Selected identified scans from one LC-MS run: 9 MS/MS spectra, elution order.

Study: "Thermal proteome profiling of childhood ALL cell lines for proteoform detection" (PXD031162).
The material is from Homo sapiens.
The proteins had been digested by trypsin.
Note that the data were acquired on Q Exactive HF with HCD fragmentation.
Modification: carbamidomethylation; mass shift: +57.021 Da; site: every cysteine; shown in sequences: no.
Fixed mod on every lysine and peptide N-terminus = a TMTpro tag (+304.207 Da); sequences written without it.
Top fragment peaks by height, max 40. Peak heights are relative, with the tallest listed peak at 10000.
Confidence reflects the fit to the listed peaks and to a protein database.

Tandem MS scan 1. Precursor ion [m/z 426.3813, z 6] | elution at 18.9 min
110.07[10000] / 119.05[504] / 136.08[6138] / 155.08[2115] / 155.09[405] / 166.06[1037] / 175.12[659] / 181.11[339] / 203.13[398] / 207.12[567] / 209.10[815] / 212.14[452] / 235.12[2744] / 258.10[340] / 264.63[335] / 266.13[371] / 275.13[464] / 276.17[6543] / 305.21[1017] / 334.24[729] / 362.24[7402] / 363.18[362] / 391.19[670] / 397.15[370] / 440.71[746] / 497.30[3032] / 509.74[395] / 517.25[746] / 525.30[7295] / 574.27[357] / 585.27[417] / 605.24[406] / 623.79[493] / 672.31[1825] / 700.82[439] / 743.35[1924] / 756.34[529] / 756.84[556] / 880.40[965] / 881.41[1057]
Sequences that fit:
1. GYLGPPHQGPPMHHASGHDTR	secure
Modified residues: only the fixed ones
Calculated mass: 2552.2416 Da
Bond coverage: 11 of 20
Order taken from the database: L3-P5, P6-H13
Annotation: {"immonium H": 110.07, "immonium Y": 136.08, "internal GP": 155.08, "y1": 175.12, "internal HA-CO": 181.11, "internal PH-CO": 207.12, "internal HA": 209.10, "internal PH": 235.12, "y4++": 264.63, "internal HQ": 266.13, "internal HH": 275.13, "y2": 276.17, "tag ion": 305.21, "a1": 334.24, "b1": 362.24, "internal PHQ": 363.18, "y3": 391.19, "internal SGHD": 397.15, "y8++": 440.71, "a2": 497.30, "internal PPHQG": 517.25, "b2": 525.30, "y5": 585.27, "y6": 672.31, "y7": 743.35, "y8": 880.40, "y16++": 881.41}

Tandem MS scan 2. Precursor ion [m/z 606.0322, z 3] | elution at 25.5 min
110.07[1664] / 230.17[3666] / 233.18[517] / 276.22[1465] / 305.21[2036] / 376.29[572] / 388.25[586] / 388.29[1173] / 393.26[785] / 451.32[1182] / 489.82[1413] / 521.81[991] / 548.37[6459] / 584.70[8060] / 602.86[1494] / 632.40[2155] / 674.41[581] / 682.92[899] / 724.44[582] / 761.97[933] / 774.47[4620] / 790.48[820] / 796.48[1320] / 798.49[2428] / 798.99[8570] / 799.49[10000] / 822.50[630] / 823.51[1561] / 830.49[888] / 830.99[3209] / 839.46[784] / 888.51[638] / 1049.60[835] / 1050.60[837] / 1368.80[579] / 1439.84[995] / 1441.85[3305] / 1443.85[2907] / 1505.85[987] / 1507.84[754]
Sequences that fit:
1. M(ox)TGKPEPK	secure
Modified residues: oxidation on M1
Calculated mass: 1815.0746 Da
Bond coverage: 5 of 7
Order taken from the database: G3-K4, P5-E6
Annotation: {"tag ion": 305.21, "y1": 451.32, "b4++": 521.81, "y2": 548.37, "prec-CH4SO+++": 584.70, "y6++": 632.40, "y7-NH3++": 674.41, "y7++": 682.92, "y4": 774.47}

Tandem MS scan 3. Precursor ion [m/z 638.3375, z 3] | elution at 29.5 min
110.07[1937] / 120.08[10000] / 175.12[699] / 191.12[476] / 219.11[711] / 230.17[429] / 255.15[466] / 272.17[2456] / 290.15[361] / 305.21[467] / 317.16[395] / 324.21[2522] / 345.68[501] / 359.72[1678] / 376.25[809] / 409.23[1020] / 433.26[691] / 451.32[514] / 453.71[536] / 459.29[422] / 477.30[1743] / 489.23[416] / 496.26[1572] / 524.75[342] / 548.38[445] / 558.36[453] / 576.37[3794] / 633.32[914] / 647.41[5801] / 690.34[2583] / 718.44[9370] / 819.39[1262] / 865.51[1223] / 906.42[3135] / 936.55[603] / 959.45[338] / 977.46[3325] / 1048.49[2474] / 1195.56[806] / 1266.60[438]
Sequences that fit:
1. ATVAAFAASEGHSHPR	secure
Modified residues: only the fixed ones
Calculated mass: 1911.9876 Da
Bond coverage: 15 of 15
Order taken from the database: none
Annotation: {"immonium H": 110.07, "immonium F": 120.08, "y1": 175.12, "internal AF-CO": 191.12, "internal AF": 219.11, "y2-NH3": 255.15, "y2": 272.17, "internal AAF": 290.15, "tag ion": 305.21, "y5++": 317.16, "y6++": 345.68, "b1": 376.25, "y3": 409.23, "y8++": 453.71, "b2-H2O": 459.29, "b2": 477.30, "y9++": 489.23, "y4": 496.26, "y10++": 524.75, "a3": 548.38, "b3-H2O": 558.36, "b3": 576.37, "y5": 633.32, "b4": 647.41, "y6": 690.34, "b5": 718.44, "y7": 819.39, "b6": 865.51, "y8": 906.42, "b7": 936.55, "y9-H2O": 959.45, "y9": 977.46, "y10": 1048.49, "y11": 1195.56, "y12": 1266.60}

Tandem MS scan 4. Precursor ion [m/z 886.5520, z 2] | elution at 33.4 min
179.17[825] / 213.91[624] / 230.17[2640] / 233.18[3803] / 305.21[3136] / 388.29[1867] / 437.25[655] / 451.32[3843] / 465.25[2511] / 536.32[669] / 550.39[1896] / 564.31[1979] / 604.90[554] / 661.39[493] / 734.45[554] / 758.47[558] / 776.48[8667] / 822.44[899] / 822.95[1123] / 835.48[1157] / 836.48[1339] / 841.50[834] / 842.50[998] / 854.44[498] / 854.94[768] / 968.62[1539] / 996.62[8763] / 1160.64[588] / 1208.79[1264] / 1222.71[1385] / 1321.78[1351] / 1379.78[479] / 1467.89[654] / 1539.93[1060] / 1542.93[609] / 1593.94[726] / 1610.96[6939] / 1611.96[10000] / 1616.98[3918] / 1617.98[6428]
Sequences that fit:
1. CVKPEVK	secure
Modified residues: only the fixed ones
Calculated mass: 1771.0848 Da
Bond coverage: 5 of 6
Order taken from the database: P4-E5
Annotation: {"tag ion": 305.21, "a1": 437.25, "y1": 451.32, "b1": 465.25, "a2": 536.32, "y2": 550.39, "b2": 564.31, "y5++": 604.90, "b6++": 661.39, "y4-H2O": 758.47, "y4": 776.48, "a3": 968.62, "b3": 996.62, "y5": 1208.79, "b5": 1222.71, "b6": 1321.78}

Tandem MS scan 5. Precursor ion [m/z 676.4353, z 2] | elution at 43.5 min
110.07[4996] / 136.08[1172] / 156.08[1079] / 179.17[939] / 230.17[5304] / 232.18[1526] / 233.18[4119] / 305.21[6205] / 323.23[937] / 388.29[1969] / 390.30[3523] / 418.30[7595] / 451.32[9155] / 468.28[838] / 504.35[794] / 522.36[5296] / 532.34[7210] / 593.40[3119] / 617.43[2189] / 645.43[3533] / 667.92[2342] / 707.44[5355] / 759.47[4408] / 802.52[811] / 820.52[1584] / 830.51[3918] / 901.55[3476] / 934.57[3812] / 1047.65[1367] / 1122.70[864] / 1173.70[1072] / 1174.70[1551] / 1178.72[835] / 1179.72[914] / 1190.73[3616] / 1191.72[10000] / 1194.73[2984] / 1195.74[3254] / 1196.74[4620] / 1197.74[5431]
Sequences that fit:
1. LNINAAK	secure
Modified residues: only the fixed ones
Calculated mass: 1350.8480 Da
Bond coverage: 6 of 6
Order taken from the database: none
Annotation: {"tag ion": 305.21, "a1": 390.30, "b1": 418.30, "y1": 451.32, "a2": 504.35, "y2": 522.36, "b2": 532.34, "y3": 593.40, "a3": 617.43, "b3": 645.43, "prec-NH3++": 667.92, "y4": 707.44, "b4": 759.47, "a5": 802.52, "y5": 820.52, "b5": 830.51, "b6": 901.55, "y6": 934.57}

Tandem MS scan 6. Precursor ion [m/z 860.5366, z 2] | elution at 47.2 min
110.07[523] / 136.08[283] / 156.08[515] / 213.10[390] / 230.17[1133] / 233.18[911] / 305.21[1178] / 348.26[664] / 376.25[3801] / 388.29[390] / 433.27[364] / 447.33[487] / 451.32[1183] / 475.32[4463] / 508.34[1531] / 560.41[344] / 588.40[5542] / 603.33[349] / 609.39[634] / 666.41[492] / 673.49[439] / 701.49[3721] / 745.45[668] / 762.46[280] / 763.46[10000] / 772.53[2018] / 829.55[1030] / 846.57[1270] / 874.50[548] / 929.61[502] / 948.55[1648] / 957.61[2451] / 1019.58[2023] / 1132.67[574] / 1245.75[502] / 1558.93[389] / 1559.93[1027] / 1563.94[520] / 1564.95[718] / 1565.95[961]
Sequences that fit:
1. AVLIAGQPGTGK	secure
Modified residues: only the fixed ones
Calculated mass: 1719.0540 Da
Bond coverage: 11 of 11
Order taken from the database: none
Annotation: {"tag ion": 305.21, "a1": 348.26, "b1": 376.25, "a2": 447.33, "y1": 451.32, "b2": 475.32, "y2": 508.34, "a3": 560.41, "b3": 588.40, "y3": 609.39, "y4": 666.41, "a4": 673.49, "b4": 701.49, "y5-H2O": 745.45, "y5": 763.46, "b5": 772.53, "b6": 829.55, "y6-NH3": 874.50, "a7": 929.61, "y7": 948.55, "b7": 957.61, "y8": 1019.58, "y9": 1132.67, "y10": 1245.75}

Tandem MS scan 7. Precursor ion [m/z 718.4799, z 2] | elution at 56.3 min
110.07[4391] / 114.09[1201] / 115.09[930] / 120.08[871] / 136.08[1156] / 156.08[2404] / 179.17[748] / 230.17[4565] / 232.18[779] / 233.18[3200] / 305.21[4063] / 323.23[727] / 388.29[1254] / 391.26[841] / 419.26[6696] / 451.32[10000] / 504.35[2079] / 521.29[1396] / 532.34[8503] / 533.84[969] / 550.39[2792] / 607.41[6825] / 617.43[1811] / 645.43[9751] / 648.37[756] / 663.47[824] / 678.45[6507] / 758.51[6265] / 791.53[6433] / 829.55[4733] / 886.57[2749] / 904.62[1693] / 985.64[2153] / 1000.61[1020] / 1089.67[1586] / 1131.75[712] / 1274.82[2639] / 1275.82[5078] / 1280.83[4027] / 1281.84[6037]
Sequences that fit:
1. NLILAGVK	secure
Modified residues: only the fixed ones
Calculated mass: 1434.9419 Da
Bond coverage: 7 of 7
Order taken from the database: none
Annotation: {"tag ion": 305.21, "a1": 391.26, "b1": 419.26, "y1": 451.32, "a2": 504.35, "b2": 532.34, "y2": 550.39, "y3": 607.41, "a3": 617.43, "b3": 645.43, "y4": 678.45, "b4": 758.51, "y5": 791.53, "b5": 829.55, "b6": 886.57, "y6": 904.62, "b7": 985.64}

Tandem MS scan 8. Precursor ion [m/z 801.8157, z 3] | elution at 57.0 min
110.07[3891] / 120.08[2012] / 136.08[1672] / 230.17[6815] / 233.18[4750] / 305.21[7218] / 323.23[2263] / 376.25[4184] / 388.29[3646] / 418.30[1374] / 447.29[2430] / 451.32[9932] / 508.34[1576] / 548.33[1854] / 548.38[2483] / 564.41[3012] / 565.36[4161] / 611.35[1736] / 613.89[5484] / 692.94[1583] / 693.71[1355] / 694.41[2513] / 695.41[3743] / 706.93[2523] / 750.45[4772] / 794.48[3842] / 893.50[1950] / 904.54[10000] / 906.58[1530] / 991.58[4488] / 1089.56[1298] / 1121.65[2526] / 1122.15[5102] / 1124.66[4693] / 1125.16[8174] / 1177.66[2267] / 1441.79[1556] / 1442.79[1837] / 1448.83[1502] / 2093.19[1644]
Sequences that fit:
1. AATFVKWSPLENK	secure
Modified residues: only the fixed ones
Calculated mass: 2402.4144 Da
Bond coverage: 10 of 12
Order taken from the database: T3-F4, P9-L10
Annotation: {"immonium F": 120.08, "tag ion": 305.21, "b1": 376.25, "b2": 447.29, "y1": 451.32, "y2": 565.36, "b6++": 613.89, "y3": 694.41, "b4": 695.41, "b7++": 706.93, "b8++": 750.45, "b5": 794.48, "y5": 904.54, "y6": 991.58, "y7": 1177.66}

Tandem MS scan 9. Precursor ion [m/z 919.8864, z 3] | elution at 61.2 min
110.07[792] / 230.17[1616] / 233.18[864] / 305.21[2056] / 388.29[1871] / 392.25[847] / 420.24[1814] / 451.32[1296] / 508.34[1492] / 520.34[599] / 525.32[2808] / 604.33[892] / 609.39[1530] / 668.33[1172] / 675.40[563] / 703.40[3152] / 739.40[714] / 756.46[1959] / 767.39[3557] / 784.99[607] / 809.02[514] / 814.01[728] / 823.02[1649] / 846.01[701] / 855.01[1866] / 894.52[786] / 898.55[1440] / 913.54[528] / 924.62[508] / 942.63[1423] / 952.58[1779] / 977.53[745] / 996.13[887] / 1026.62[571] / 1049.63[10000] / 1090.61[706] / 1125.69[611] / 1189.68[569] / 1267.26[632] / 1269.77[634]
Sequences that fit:
1. DM(ox)TVPILVSKPPVFTGK	secure
Modified residues: oxidation on M2
Calculated mass: 2756.6332 Da
Bond coverage: 12 of 16
Order taken from the database: M2-T3, P5-I6, S9-K10, P12-V13
Annotation: {"tag ion": 305.21, "a1": 392.25, "b1": 420.24, "y1": 451.32, "y2": 508.34, "internal SK": 520.34, "y7++": 525.32, "b3-CH4SO": 604.33, "y3": 609.39, "b3": 668.33, "b4-CH4SO": 703.40, "a4": 739.40, "y4": 756.46, "b4": 767.39, "y9++": 784.99, "b10-H2O++": 846.01, "b10++": 855.01, "prec-CH4SO+++": 898.55, "internal PILVSK": 942.63, "y6": 952.58, "b6": 977.53, "y13++": 996.13, "b7-CH4SO": 1026.62, "y7": 1049.63, "b7": 1090.61, "b8-CH4SO": 1125.69, "b8": 1189.68}